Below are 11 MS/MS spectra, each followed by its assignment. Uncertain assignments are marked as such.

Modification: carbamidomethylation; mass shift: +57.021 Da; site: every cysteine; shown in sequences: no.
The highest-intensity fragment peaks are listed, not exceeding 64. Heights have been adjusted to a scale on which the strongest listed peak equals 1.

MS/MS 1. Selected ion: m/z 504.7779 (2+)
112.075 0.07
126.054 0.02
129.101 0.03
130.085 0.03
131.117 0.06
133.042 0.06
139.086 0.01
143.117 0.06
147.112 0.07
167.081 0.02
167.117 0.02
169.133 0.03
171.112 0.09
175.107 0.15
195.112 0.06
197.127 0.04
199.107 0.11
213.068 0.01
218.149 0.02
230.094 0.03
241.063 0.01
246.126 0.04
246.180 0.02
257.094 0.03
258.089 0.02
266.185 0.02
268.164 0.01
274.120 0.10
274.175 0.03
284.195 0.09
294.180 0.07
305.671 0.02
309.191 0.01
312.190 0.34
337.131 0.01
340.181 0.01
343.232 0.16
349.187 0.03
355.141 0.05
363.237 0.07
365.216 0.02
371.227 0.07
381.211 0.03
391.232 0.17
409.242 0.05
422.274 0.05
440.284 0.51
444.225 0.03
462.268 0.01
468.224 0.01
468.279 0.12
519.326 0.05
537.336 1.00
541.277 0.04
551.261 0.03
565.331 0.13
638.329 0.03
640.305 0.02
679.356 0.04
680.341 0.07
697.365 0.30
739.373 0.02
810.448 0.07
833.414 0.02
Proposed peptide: [+27.9949]-AVLCPPPVK
Conf.: fairly high
Chemical formula: C46H77N11O12S | Monoisotopic mass: 1007.5474 Da | Precursor mass error: -6.1 ppm | Matched intensity: 74% | Bond coverage: 7 of 8 | Measured neutral mass: 1007.541 Da | Stretches of unproven order: A1-V2
Peak identities: 147.112 [y1], 246.180 [y2], 343.232 [y3], 440.284 [y4], 537.336 [y5], 697.365 [y6], 349.187 [y6^2], 810.448 [y7], 199.107 [b2], 312.190 [b3], 129.101 [y1-H2O], 130.085 [y1-NH3], 422.274 [y4-H2O], 680.341 [y6-NH3], 294.180 [b3-H2O], 551.261 [b5-H2O], 171.112 [a2], 284.195 [a3], 167.117 [internal PP-CO], 169.133 [internal PV-CO], 195.112 [internal PP], 197.127 [internal PV], 230.094 [internal CP-CO], 246.126 [internal LC-CO], 258.089 [internal CP], 274.120 [internal LC], 355.141 [internal CPP], 391.232 [internal PPPV], 468.224 [internal LCPP], 133.042 [C(cam) immonium]

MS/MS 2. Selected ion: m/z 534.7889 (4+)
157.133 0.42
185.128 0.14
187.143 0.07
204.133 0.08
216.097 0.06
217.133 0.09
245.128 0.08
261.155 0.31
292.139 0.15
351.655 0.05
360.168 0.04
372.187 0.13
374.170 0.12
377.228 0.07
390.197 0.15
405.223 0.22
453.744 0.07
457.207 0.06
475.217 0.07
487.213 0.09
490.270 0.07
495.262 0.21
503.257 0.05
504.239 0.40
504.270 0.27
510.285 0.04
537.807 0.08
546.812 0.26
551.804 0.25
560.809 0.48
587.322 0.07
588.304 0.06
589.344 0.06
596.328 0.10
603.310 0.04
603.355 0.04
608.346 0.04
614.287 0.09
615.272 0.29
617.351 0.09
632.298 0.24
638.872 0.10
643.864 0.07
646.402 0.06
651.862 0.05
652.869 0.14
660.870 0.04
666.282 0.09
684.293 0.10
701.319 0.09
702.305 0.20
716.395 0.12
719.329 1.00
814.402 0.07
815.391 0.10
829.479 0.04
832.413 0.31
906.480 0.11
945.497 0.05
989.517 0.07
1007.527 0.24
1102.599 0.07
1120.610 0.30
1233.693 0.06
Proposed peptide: ALPGHLKPFETLLSQNQ[+0.9840]GGK
Conf.: fairly high
Chemical formula: C96H154N26O29 | Monoisotopic mass: 2135.1375 Da | Precursor mass error: -5.1 ppm | Matched intensity: 59% | Bond coverage: 10 of 19 | Measured neutral mass: 2135.126 Da | Stretches of unproven order: A1-L2, P3-L6, K7-T11, G19-K20
Peak identities: 204.133 [y2], 261.155 [y3], 390.197 [y4], 504.239 [y5], 632.298 [y6], 719.329 [y7], 360.168 [y7^2], 832.413 [y8], 945.497 [y9], 185.128 [b2], 589.344 [b6], 596.328 [b11^2], 652.869 [b12^2], 372.187 [y4-H2O], 487.213 [y5-NH3], 615.272 [y6-NH3], 701.319 [y7-H2O], 702.305 [y7-NH3], 351.655 [y7-NH3^2], 814.402 [y8-H2O], 815.391 [y8-NH3], 587.322 [b11-H2O^2], 643.864 [b12-H2O^2], 157.133 [a2], 216.097 [internal SQ], 217.133 [internal PF-CO], 245.128 [internal PF], 292.139 [internal PGH], 374.170 [internal PFE], 405.223 [internal LPGH], 475.217 [internal PFET], 588.304 [internal PFETL]

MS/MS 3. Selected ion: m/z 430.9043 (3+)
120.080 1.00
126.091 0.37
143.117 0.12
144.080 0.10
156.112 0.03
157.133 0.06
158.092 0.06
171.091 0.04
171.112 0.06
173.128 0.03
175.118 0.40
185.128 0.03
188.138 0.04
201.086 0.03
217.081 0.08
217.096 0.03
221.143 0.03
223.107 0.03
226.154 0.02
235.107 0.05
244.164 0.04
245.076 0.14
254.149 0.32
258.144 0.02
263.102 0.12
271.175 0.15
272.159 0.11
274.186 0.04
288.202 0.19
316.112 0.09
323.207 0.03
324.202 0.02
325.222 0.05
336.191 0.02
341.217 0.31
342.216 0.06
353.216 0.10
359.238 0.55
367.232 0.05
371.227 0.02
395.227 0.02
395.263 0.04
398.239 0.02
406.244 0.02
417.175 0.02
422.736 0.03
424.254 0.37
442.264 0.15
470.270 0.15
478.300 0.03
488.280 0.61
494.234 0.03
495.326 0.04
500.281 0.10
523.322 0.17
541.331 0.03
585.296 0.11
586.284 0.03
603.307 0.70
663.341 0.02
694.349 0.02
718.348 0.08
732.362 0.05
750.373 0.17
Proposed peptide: GLK[+42.0106]TVFDEAIR
Conf.: low
Alternative assignments: [+42.0106]-GLKTVFDEAIR (very low)
Measured neutral mass: 1289.691 Da
Peak identities under the best match: 175.118 [y1], 288.202 [y2], 359.238 [y3], 488.280 [y4], 603.307 [y5], 750.373 [y6], 171.112 [b2], 341.217 [b3], 442.264 [b4], 541.331 [b5], 158.092 [y1-NH3], 342.216 [y3-NH3], 470.270 [y4-H2O], 585.296 [y5-H2O], 586.284 [y5-NH3], 732.362 [y6-H2O], 323.207 [b3-H2O], 424.254 [b4-H2O], 523.322 [b5-H2O], 336.191 [b6-NH3^2], 143.117 [a2], 157.133 [internal AI-CO], 185.128 [internal AI], 201.086 [internal EA], 217.081 [internal DE-CO], 235.107 [internal FD-CO], 244.164 [internal K[+42.0106]T-CO], 245.076 [internal DE], 254.149 [internal K[+42.0106]T-H2O], 263.102 [internal FD], 272.159 [internal K[+42.0106]T], 316.112 [internal DEA], 353.216 [internal K[+42.0106]TV-H2O], 371.227 [internal K[+42.0106]TV], 120.080 [F immonium], 126.091 [K(ac)-NH3 immonium]

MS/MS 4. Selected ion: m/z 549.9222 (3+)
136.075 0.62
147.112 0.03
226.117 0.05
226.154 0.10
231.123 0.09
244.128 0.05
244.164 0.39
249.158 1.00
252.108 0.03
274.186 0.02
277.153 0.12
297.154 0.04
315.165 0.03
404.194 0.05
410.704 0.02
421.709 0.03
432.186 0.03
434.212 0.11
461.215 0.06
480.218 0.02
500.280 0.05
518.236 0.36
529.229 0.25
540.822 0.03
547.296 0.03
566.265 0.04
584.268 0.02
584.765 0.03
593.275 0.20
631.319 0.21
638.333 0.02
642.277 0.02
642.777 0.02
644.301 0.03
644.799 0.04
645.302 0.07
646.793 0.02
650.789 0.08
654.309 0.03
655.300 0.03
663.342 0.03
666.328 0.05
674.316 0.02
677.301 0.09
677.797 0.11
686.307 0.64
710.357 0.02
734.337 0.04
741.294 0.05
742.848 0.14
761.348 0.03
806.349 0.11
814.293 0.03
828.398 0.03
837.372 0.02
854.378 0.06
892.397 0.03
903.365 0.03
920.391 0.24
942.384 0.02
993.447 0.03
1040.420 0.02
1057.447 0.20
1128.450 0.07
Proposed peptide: no confident match
Measured neutral mass: 1646.745 Da

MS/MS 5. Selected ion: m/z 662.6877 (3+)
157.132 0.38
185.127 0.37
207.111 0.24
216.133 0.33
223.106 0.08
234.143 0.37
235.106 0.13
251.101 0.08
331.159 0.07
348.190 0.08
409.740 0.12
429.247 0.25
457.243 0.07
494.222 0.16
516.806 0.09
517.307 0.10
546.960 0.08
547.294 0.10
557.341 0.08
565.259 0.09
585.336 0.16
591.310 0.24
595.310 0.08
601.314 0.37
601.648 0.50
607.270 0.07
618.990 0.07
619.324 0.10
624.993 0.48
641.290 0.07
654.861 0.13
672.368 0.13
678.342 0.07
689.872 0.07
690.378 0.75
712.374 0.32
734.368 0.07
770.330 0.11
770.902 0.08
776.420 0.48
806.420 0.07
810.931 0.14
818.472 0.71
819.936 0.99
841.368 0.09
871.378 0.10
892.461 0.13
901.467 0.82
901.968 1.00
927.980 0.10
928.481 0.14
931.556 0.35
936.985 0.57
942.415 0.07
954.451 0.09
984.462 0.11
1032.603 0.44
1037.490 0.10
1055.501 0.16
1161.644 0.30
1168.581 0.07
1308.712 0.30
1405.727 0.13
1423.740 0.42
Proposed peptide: IAYSKDFETLKVD[-18.0106]FLSK
Conf.: fairly high
Chemical formula: C94H144N20O27 | Monoisotopic mass: 1985.0510 Da | Precursor mass error: -4.9 ppm | Matched intensity: 88% | Bond coverage: 13 of 16 | Measured neutral mass: 1985.041 Da | Stretches of unproven order: D13-L15, S16-K17
Peak identities: 234.143 [y2], 591.310 [y5], 690.378 [y6], 818.472 [y7], 409.740 [y7^2], 931.556 [y8], 1032.603 [y9], 516.806 [y9^2], 1161.644 [y10], 1308.712 [y11], 654.861 [y11^2], 1423.740 [y12], 712.374 [y12^2], 776.420 [y13^2], 819.936 [y14^2], 546.960 [y14^3], 901.467 [y15^2], 601.314 [y15^3], 936.985 [y16^2], 624.993 [y16^3], 185.127 [b2], 348.190 [b3], 678.342 [b6], 954.451 [b8], 1055.501 [b9], 1168.581 [b10], 216.133 [y2-H2O], 672.368 [y6-H2O], 1405.727 [y12-H2O], 810.931 [y14-H2O^2], 892.461 [y15-H2O^2], 927.980 [y16-H2O^2], 928.481 [y16-NH3^2], 331.159 [b6-NH3^2], 1037.490 [b9-H2O], 157.132 [a2], 207.111 [internal AY-CO], 223.106 [internal YS-CO], 235.106 [internal AY], 251.101 [internal YS], 457.243 [internal VD[-18.0106]FL], 494.222 [internal YSKD], 517.307 [y9^2 13C], 547.294 [y14^3 13C], 601.648 [y15^3 13C], 901.968 [y15^2 13C]

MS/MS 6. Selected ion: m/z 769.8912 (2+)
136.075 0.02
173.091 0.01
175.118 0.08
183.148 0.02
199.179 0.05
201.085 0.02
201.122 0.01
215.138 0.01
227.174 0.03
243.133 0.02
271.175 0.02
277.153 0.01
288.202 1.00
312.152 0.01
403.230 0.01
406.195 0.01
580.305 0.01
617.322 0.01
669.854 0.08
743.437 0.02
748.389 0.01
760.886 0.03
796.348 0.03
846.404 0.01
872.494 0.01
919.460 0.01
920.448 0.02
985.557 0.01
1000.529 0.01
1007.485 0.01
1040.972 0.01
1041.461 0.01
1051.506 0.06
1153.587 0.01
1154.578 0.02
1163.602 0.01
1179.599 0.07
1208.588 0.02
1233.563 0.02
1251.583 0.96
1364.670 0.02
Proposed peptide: not identified
Measured neutral mass: 1537.768 Da

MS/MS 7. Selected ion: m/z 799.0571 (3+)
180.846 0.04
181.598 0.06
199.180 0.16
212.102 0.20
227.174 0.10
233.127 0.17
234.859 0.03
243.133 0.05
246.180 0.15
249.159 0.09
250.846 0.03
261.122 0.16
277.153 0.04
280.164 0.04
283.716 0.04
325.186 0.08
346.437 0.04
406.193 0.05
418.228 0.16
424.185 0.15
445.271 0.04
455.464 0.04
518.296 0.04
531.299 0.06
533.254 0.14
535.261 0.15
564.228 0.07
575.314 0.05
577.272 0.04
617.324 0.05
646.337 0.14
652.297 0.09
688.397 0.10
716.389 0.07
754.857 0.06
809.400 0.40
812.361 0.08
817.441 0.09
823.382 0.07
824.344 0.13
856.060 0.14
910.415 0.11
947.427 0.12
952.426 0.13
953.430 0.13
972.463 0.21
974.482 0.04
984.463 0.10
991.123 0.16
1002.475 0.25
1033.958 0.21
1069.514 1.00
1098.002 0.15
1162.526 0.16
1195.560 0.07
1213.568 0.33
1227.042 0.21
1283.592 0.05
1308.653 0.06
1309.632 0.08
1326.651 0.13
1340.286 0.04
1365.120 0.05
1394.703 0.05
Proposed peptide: KFELGLEFPNLPYYIDGDVK with a potassium ion in place of a proton (+37.956 Da) (unlocalised)
Conf.: fairly high
Measured neutral mass: 2394.149 Da
Peak identities: 246.180 [y2], 418.228 [y4], 533.254 [y5], 646.337 [y6], 809.400 [y7], 972.463 [y8], 1069.514 [y9], 535.261 [y9^2], 518.296 [b4], 575.314 [b5], 688.397 [b6], 1213.568 [b10], 1326.651 [b11], 984.463 [b8-H2O], 212.102 [internal PN], 233.127 [internal PY-CO], 243.133 [internal EL], 249.159 [internal YI-CO], 261.122 [internal PY], 277.153 [internal YI], 325.186 [internal PNL], 424.185 [internal PYY], 652.297 [internal PYYID]

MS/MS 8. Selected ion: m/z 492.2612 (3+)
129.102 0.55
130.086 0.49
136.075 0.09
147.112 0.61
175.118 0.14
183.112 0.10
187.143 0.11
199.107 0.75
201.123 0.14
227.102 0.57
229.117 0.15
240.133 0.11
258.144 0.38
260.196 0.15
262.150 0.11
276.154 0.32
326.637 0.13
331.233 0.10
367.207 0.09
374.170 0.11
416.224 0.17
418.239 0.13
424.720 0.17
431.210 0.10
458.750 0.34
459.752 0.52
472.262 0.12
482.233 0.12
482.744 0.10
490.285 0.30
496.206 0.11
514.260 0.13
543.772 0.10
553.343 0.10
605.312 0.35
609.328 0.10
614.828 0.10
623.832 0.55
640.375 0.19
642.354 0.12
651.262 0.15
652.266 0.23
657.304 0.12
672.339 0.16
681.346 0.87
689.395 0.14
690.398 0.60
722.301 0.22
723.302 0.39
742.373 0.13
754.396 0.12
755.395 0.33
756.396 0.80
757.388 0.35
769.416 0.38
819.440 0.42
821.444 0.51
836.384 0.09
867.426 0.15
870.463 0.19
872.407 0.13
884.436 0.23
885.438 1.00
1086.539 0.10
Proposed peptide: LDLR[+14.0157]DDKDTIEK
Conf.: medium
Alternative assignments: LDLRD[+14.0157]DKDTIEK (very low)
Measured neutral mass: 1473.762 Da
Peak identities under the best match: 147.112 [y1], 276.154 [y2], 490.285 [y4], 605.312 [y5], 367.207 [y6^2], 424.720 [y7^2], 482.233 [y8^2], 623.832 [y10^2], 416.224 [y10^3], 681.346 [y11^2], 229.117 [b2], 742.373 [b6], 870.463 [b7], 1086.539 [b9], 543.772 [b9^2], 129.102 [y1-H2O], 130.086 [y1-NH3], 258.144 [y2-H2O], 614.828 [y10-H2O^2], 672.339 [y11-H2O^2], 609.328 [b5-H2O], 201.123 [a2], 514.260 [internal DLR[+14.0157]D]

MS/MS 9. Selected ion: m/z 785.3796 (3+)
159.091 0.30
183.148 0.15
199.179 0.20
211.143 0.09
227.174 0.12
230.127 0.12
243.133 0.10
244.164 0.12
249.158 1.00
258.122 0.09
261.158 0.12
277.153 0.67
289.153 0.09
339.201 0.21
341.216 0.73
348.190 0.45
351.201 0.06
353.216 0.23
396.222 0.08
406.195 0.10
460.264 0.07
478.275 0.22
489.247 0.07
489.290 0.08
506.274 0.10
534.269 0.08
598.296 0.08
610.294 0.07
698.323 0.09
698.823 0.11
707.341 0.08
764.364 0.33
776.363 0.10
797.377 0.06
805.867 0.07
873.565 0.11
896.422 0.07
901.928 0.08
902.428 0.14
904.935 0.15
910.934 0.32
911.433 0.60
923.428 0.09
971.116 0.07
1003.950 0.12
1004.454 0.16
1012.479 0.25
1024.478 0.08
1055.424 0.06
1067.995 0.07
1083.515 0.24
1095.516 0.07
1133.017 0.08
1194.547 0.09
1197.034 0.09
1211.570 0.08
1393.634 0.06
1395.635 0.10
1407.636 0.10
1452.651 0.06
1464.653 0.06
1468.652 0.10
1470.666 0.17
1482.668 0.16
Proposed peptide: unassigned
Measured neutral mass: 2353.117 Da

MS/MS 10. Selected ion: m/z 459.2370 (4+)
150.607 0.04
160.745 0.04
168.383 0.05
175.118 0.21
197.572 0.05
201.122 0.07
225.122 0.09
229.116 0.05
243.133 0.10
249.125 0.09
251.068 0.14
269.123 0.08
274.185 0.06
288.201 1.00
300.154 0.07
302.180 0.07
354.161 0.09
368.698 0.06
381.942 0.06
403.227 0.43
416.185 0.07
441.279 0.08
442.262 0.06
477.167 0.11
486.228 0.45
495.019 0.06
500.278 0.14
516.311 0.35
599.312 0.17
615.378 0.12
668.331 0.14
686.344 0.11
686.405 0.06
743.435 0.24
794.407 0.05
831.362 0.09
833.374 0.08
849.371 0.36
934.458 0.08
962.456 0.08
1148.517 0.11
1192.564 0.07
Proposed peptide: ERAEISM[+31.9898]LEGAVLDIR
Conf.: fairly high
Chemical formula: C76H132N22O28S | Monoisotopic mass: 1832.9302 Da | Precursor mass error: -6.2 ppm | Matched intensity: 77% | Bond coverage: 12 of 15 | Measured neutral mass: 1832.919 Da | Stretches of unproven order: E1-E4
Peak identities: 175.118 [y1], 288.201 [y2], 403.227 [y3], 516.311 [y4], 615.378 [y5], 743.435 [y7], 486.228 [b4], 599.312 [b5], 686.344 [b6], 849.371 [b7], 962.456 [b8], 1148.517 [b10], 269.123 [b2-NH3], 668.331 [b6-H2O], 831.362 [b7-H2O], 416.185 [b7-H2O^2], 934.458 [a8], 201.122 [internal IS], 225.122 [internal EI-H2O], 229.116 [internal LD], 243.133 [internal EI], 251.068 [internal SM[+31.9898]], 300.154 [internal LEG]

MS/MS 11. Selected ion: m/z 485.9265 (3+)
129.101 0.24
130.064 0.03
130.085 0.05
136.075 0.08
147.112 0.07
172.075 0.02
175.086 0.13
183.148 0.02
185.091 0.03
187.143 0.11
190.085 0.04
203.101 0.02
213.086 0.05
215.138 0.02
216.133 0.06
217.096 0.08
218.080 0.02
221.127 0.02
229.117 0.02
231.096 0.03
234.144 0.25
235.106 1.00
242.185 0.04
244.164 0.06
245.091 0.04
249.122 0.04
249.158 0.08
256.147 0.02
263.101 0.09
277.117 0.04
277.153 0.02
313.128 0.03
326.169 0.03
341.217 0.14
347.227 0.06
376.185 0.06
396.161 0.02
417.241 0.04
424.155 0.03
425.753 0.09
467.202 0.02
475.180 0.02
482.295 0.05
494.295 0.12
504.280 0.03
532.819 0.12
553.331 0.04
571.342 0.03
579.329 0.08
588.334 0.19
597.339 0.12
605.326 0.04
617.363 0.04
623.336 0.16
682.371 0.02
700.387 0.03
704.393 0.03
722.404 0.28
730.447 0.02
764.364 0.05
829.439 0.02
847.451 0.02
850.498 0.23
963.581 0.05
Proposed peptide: no reliable match
Measured neutral mass: 1454.758 Da

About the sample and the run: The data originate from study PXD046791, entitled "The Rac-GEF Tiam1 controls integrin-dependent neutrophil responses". Taxonomy: Mus musculus. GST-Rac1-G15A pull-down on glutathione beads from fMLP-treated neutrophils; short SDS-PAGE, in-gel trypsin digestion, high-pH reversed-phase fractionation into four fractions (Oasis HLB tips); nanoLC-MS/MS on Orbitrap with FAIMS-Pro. The sample: material: neutrophils; treatment: fMLP; bait GST-Rac1-G15A; extract: GST-Rac1-G15A pull-down, high-pH reversed-phase fractions. Enzymatic digestion was performed using trypsin. The instrument in this experiment was Orbitrap Fusion Lumos; ions were fragmented by HCD.